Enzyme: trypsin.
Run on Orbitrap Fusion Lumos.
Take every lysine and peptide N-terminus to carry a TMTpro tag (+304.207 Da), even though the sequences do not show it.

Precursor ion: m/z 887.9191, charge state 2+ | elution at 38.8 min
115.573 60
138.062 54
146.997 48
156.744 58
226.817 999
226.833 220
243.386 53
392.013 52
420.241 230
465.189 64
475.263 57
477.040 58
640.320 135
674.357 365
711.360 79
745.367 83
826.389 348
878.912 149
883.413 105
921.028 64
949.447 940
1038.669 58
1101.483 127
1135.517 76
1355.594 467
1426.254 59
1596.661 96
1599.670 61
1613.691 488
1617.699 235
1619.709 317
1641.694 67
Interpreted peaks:
420.241 → b1
475.263 → y5
640.320 → b3
674.357 → y7
711.360 → b4
826.389 → b5
878.912 → precursor-H2O(2+)
883.413 → b6
949.447 → y9
1101.483 → b7
1135.517 → y11
1355.594 → y13
Best hit: DGYADGW(diox)AQAGTAR, probability 0.90
Modifications: dioxidation on W7
Chemical formula: C69[13C]7H112N20[15N]2O27
Monoisotopic mass: 1773.8243 Da
Error: -0.4 ppm
Explained intensity: 49%
Bonds covered: 7 of 13
Residues whose order the peaks leave open: G2-Y3, A8-Q9, A10-R14